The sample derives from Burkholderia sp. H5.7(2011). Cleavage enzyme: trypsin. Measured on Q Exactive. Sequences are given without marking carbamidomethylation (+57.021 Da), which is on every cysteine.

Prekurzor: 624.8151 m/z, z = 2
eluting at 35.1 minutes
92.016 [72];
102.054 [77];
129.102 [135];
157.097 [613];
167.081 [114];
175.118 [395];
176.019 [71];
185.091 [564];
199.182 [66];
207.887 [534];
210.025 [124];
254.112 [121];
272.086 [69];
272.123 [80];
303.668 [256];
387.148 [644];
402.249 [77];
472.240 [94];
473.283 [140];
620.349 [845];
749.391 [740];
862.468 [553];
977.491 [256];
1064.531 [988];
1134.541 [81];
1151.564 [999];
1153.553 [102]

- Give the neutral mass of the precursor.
  Using (m/z − 1.00728) × 2, the mass is 1247.616 Da.

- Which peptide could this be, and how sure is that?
  PSSDLEFAVQR
Match probability: 0.99
Other candidates: none

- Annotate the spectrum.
  102.054 → imm E
157.097 → a2
167.081 → b2-H2O
175.118 → y1
185.091 → b2
254.112 → b3-H2O
272.123 → b3
387.148 → b4
402.249 → y3
473.283 → y4
620.349 → y5
749.391 → y6
862.468 → y7
977.491 → y8
1064.531 → y9
1134.541 → y10-NH3
1151.564 → y10

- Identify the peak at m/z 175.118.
  m/z 175.118 is labelled y1, which refers to the last residue (R), charge 1+.

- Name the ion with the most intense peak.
  The peak at m/z 1151.564 belongs to y10, i.e. the last 10 residues (SSDLEFAVQR), charge 1+.

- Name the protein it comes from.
  Fimbrial protein (WT26_29805, A0A1B4Q1I2, Burkholderia cepacia), residues 431 to 441; it is shared, with other genes numbering 17.